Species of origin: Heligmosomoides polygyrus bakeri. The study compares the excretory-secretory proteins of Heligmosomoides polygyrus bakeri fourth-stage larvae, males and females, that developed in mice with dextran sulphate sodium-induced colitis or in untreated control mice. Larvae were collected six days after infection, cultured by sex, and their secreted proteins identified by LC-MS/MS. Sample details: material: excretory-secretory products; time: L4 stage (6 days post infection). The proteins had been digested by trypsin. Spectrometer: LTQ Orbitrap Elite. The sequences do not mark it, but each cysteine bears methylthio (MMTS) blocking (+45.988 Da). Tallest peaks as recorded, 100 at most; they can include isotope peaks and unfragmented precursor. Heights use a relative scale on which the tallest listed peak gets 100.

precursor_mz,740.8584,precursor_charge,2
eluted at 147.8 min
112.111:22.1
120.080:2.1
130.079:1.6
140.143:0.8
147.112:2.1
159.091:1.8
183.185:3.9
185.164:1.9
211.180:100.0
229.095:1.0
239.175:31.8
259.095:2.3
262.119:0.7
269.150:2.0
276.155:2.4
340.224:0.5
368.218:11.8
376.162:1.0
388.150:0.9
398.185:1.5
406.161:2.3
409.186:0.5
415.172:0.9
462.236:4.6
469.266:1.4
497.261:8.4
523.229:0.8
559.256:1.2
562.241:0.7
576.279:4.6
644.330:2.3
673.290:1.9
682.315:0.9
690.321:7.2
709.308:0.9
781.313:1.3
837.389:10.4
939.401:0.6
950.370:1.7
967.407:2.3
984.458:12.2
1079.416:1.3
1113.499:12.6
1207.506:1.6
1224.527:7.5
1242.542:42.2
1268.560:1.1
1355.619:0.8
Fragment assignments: 147.112 is y(1) +K, 276.155 is y(2) +E, 462.236 is y(3) +W, 576.279 is y(4) +N, 690.321 is y(5) +N, 837.389 is y(6) +F, 984.458 is y(7) +F, 1113.499 is y(8) +E, 1242.542 is y(9) +E, 1355.619 is y(10) +I, 239.175 is b(2) +[Delta:H(2)C(2)]-VI, 368.218 is b(3) +E, 497.261 is b(4) +E, 644.330 is b(5) +F, 559.256 is y(4)-17, 673.290 is y(5)-17, 1224.527 is y(9)-18, 211.180 is a(2), 340.224 is a(3), 469.266 is a(4), 229.095 is internal-NN, 259.095 is internal-EE, 262.119 is internal-FN, 376.162 is internal-FNN, 388.150 is internal-EEF-18, 406.161 is internal-EEF, 409.186 is internal-FFN, 415.172 is internal-NNW, 523.229 is internal-FFNN, 562.241 is internal-FNNW, 120.080 is imm F, 159.091 is imm W
Best match: [Delta:H(2)C(2)]-VIEEFFNNWEK, 75%
Precursor neutral mass: 1479.702 Da